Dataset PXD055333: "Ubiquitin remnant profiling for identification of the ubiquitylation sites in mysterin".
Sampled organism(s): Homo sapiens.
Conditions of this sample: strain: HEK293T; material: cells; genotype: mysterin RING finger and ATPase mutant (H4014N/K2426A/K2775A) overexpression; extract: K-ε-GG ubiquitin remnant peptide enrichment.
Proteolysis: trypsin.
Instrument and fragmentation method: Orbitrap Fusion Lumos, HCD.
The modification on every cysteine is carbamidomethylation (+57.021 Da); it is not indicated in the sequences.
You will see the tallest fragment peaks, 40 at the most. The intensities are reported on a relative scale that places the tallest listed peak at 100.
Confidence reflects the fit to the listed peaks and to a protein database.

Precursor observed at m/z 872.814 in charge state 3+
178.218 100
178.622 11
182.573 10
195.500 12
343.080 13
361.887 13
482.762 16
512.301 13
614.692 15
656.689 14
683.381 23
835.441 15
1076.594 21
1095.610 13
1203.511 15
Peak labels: 1076.594 = y8, 683.381 = b7, 1095.610 = b11, 482.762 = b10-H2O++
Peptide call: SRPGSVVPTTLFQGIK[+114.0429]TVNPTFR (prob. 60%)